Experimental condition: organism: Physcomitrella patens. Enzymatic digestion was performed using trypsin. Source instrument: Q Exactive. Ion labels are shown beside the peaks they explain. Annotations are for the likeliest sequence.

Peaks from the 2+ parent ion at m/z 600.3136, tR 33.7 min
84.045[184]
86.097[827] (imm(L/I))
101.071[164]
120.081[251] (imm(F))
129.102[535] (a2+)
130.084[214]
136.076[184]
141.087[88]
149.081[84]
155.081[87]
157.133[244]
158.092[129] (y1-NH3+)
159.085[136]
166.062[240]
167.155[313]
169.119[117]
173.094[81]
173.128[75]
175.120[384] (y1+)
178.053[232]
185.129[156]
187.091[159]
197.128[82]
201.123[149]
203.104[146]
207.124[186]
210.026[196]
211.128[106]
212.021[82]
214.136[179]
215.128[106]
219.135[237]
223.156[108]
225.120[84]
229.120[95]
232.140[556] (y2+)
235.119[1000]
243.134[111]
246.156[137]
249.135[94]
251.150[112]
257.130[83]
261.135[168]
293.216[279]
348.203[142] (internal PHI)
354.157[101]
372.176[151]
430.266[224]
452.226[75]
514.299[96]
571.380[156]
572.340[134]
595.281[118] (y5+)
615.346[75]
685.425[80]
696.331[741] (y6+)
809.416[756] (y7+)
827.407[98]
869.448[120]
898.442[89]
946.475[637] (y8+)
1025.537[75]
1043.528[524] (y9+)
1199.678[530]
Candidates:
#1 GVPHITTFDGR (confidence 99%)
Mods: none | Molecular formula: C53H82N16O16 | Precursor mass error: +2.6 ppm | Share of listed intensity explained: 40% | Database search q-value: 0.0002 | Residues the ladder does not order: G1-V2, T7-D9